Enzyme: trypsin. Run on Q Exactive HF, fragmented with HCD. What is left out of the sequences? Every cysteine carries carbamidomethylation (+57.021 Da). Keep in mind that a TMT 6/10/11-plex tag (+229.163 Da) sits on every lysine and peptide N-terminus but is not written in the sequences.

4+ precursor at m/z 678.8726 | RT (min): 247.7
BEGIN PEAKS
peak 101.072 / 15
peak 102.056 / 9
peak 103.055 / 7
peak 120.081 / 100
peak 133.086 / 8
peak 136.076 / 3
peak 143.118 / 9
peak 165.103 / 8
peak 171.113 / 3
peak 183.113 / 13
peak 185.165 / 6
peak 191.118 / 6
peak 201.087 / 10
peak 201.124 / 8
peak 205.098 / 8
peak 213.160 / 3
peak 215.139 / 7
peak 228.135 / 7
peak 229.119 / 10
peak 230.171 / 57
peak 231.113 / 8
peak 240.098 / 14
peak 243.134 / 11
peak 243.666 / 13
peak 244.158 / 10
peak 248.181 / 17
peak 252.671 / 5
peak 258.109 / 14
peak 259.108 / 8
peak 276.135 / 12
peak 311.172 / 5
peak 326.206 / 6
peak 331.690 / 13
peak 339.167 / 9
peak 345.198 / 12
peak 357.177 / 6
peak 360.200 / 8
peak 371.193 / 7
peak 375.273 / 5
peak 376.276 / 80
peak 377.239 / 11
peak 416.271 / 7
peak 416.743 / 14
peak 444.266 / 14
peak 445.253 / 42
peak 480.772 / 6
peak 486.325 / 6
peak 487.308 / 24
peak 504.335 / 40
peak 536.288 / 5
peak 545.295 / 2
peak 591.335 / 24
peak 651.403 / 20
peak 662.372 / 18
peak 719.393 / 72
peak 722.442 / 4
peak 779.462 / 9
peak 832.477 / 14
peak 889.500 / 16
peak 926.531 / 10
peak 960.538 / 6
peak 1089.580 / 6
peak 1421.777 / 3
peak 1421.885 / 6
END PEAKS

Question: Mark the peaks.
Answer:
376.276 y1 +K
504.335 y2 +Q
252.671 y2^2
651.403 y3 +F
326.206 y3^2
722.442 y4 +A
779.462 y5 +G
926.531 y6 +F
345.198 b1 +D
444.266 b2 +V
591.335 b3 +F
662.372 b4 +A
719.393 b5 +G
832.477 b6 +I
889.500 b7 +G
960.538 b8 +A
1089.580 b9 +E
486.325 y2-H2O
487.308 y2-NH3
244.158 y2-NH3^2
416.271 a2
143.118 internal-GI-CO
171.113 internal-GI
185.165 internal-VL-CO
201.087 internal-AE
201.124 internal-EV-CO
205.098 internal-FG
213.160 internal-VL
215.139 internal-LE-CO
228.135 internal-QV
229.119 internal-EV
240.098 internal-EQ-H2O
243.134 internal-LE
258.109 internal-EQ
276.135 internal-FQ
339.167 internal-EQV-H2O
357.177 internal-EQV
371.193 internal-LEQ
101.072 imm. Q
102.056 imm. E
120.081 imm. F
230.171 cleaved tag

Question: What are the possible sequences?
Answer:
1. DVFAGIGAEVLEQVEFGAFQK	0.99